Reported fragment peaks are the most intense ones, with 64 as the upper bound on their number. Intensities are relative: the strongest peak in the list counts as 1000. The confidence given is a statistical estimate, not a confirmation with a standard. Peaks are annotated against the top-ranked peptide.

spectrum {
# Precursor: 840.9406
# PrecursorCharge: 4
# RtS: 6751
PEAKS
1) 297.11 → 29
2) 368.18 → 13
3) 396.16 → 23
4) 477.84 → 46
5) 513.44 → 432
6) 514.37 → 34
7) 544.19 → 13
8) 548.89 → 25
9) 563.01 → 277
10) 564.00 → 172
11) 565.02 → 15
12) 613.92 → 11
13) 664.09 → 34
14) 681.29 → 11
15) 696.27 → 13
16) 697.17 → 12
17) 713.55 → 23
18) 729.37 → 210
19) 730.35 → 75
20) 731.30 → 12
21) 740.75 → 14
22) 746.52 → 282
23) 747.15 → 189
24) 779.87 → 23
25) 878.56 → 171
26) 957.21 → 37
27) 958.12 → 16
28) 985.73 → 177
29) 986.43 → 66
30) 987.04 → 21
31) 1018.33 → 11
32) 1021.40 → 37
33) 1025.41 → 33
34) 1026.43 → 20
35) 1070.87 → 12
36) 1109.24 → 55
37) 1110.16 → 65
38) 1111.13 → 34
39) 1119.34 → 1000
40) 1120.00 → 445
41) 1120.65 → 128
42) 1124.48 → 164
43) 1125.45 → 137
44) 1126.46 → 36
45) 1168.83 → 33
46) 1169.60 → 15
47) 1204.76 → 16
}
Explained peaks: 664.09 (y10²⁺), 713.55 (y11²⁺ +V), 957.21 (y15²⁺), 985.73 (y16²⁺ +G), 1021.40 (y17²⁺ +A), 1119.34 (y19²⁺ +PV), 746.52 (y19³⁺), 1168.83 (y20²⁺ +V), 729.37 (b5), 1025.41 (b8 +PQA), 513.44 (b8²⁺), 1124.48 (b9 +V), 563.01 (b9²⁺), 1110.16 (y19-H2O²⁺), 730.35 (b5+i), 1026.43 (b8+i), 1125.45 (b9+i)
Peptide call: [TMT6plex]-DAQGQPQAVPVAGDENEVTVPGLDPDRK[TMT6plex] (90%)
PTMs: a TMT 6/10/11-plex tag on the N-terminus and a TMT 6/10/11-plex tag on K28; Formula: C138[13C]8H236N38[15N]2O50; Monoisotopic mass: 3359.7363 Da; Error: -0.9 ppm; Intensity explained: 64%; Protein match: Tenascin-X (TNXB, P22105); Location: 1297-1324; Organism: Homo sapiens; Order not fixed by the main ion series: D1-Q5, P6-A8, P10-V11, D14-E17, T19-K28

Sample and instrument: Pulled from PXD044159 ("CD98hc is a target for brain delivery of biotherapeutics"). Source organism: Homo sapiens. Digestion: trypsin. Instrument used: Orbitrap Fusion. Fragmentation used: CID. Fragments were measured at unit resolution, so match them within 0.5 m/z.